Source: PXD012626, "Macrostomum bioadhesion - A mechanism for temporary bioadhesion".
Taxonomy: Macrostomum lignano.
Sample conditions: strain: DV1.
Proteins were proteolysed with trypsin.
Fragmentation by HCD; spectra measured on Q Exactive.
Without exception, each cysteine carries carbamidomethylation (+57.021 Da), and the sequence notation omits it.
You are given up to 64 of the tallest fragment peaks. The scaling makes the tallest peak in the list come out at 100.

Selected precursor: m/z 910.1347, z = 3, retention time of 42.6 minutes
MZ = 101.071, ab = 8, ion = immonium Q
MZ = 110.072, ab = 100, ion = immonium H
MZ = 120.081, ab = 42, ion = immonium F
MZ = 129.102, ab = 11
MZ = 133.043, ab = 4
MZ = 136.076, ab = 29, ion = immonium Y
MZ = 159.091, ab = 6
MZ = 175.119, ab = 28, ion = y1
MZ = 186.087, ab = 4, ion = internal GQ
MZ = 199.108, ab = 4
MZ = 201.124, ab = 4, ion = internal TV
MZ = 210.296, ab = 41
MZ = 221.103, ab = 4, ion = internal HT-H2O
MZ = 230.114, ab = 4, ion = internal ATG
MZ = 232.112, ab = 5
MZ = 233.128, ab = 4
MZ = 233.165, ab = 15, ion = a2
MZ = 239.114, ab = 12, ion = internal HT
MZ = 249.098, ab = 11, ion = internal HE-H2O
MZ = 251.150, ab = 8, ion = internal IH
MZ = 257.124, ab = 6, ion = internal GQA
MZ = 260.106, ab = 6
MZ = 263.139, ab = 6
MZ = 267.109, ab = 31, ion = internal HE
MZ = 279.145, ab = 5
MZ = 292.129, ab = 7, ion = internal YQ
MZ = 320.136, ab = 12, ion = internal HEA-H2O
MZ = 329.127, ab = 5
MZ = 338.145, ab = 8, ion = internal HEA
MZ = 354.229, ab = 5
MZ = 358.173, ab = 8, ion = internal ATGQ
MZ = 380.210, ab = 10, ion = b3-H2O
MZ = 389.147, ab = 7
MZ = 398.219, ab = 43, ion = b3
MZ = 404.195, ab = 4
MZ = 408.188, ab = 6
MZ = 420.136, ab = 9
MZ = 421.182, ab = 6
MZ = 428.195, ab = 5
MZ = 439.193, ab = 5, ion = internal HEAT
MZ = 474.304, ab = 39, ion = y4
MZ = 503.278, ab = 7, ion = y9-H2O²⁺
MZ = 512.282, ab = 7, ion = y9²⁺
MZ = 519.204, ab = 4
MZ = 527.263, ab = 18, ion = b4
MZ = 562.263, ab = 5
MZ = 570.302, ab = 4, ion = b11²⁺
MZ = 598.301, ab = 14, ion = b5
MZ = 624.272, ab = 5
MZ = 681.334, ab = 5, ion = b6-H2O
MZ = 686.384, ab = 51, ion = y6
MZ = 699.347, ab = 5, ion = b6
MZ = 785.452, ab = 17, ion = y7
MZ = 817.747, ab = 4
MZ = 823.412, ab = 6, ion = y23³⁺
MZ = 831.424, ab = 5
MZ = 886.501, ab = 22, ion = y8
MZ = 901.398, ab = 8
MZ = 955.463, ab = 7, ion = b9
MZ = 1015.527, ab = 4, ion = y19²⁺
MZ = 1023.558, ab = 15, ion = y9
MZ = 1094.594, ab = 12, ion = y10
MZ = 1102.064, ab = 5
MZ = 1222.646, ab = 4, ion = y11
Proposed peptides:
#1 FIHEATGQALAGFYQAHTVPDSVIR [near certain, 99%]
Explained intensity: 79%
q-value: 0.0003
Stretches of unproven order: F1-I2, G7-A9, L10-A11, G12-Y14, P20-D21, S22-I24